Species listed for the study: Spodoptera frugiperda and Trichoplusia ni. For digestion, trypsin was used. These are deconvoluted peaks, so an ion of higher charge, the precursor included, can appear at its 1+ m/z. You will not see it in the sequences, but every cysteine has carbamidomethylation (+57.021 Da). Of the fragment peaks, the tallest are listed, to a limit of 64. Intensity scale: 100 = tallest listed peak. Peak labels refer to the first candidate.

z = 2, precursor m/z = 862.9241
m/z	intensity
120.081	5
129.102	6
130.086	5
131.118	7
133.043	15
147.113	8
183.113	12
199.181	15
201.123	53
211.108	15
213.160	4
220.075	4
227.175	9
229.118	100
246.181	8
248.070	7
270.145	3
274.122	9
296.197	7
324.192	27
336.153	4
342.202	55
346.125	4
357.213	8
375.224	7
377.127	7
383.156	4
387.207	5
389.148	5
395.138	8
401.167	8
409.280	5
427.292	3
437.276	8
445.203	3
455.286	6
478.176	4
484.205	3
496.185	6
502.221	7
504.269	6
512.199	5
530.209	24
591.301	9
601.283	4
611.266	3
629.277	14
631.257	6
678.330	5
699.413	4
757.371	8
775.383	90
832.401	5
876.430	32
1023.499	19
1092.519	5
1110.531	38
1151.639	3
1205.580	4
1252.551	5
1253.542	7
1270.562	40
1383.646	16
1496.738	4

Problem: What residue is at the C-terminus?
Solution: K, that is, lysine.

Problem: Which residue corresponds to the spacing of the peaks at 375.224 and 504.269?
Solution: Gap: 129.045 | Match: glutamate (E) | Residue mass: 129.043

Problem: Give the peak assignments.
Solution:
y1 +K	147.113
y2 +V	246.181
y3 +E	375.224
y4 +E	504.269
y5 +S	591.301
y6 +S	678.330
y7 +P	775.383
y8 +T	876.430
y9 +F	1023.499
y10 +S	1110.531
y11 +C	1270.562
y12 +L	1383.646
y13 +L	1496.738
b2 +EV	229.118
b3 +L	342.202
b4 +L	455.286
y1-H2O	129.102
y1-NH3	130.086
y3-H2O	357.213
y7-H2O	757.371
y10-H2O	1092.519
y11-H2O	1252.551
y11-NH3	1253.542
b2-H2O	211.108
b3-H2O	324.192
b4-H2O	437.276
a2	201.123
a4	427.292
int(LL-CO)	199.181
int(VL)	213.160
int(CS-CO)	220.075
int(LL)	227.175
int(CS)	248.070
int(LC)	274.122
int(SFT)	336.153
int(SEE)	346.125
int(CSF-H2O)	377.127
int(LLC)	387.207
int(CSF)	395.138
int(PSSE)	401.167
int(CSFT)	496.185
int(PSSEE)	530.209
int(PSSEEV)	629.277
imm(F)	120.081
imm(C(cam))	133.043

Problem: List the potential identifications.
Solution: EVLLCSFTPSSEEVK (confidence 0.99)

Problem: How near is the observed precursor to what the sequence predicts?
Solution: The calculated value is m/z 862.9242, and the resulting error is -0.1 ppm.